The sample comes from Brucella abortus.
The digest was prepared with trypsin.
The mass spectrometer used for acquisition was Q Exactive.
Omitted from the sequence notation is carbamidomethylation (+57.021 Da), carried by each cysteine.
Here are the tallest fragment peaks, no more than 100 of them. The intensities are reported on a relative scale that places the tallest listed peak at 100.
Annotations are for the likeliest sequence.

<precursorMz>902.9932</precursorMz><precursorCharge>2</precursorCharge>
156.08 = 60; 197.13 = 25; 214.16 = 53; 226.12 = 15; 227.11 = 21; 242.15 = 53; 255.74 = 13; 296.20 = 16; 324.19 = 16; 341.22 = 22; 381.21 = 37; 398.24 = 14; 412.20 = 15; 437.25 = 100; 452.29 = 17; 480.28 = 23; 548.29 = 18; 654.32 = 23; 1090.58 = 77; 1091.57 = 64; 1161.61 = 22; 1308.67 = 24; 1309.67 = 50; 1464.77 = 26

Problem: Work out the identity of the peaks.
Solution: 156.08 y1 +H, 227.11 y2 +A, 437.25 y4 +PL, 1090.58 y9, 1161.61 y10 +A, 1308.67 y11 +F, 1464.77 y13 +GV, 242.15 b2 +QL, 341.22 b3 +V, 398.24 b4 +G, 548.29 y5-H2O, 324.19 b3-NH3, 381.21 b4-NH3, 480.28 b5-NH3, 214.16 a2, 226.12 int(PQ), 412.20 int(PQW), 654.32 int(PQWLE)

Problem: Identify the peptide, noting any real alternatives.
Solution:
1. QLVGVFAPQWLEPLAH (confidence 0.99)

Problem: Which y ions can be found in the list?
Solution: y1, y2, y4, y9, y10, y11 and y13.